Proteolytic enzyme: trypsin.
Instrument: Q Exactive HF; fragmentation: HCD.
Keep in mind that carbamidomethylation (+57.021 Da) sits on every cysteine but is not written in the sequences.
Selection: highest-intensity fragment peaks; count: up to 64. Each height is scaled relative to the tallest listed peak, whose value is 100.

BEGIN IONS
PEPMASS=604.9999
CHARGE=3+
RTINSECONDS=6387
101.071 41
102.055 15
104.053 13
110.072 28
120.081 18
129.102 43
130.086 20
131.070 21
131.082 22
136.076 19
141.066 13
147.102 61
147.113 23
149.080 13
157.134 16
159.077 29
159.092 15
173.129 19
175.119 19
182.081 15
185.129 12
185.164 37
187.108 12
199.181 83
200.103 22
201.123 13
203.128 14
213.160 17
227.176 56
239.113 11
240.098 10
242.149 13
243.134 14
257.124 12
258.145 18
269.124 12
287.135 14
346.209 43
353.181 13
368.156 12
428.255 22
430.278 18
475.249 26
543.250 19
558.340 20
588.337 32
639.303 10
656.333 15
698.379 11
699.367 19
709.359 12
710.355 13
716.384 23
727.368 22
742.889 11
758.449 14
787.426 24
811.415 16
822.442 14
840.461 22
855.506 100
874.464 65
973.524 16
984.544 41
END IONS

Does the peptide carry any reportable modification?
No, there is none to report.

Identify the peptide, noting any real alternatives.
#1 GTQQQLALVSAQLEAQK, 99%

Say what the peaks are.
y1 at 147.113, y3 at 346.209, y4 at 475.249, y5 at 588.337, y6 at 716.384, y7 at 787.426, y8 at 874.464, y9 at 973.524, b2 at 159.077, b3 at 287.135, b5 at 543.250, b6 at 656.333, b7 at 727.368, b8 at 840.461, y1-H2O at 129.102, y1-NH3 at 130.086, y2-NH3 at 258.145, y6-H2O at 698.379, y6-NH3 at 699.367, b2-H2O at 141.066, b3-H2O at 269.124, b6-NH3 at 639.303, b7-H2O at 709.359, b7-NH3 at 710.355, b8-H2O at 822.442, a2 at 131.082, imm. Q at 101.071, imm. E at 102.055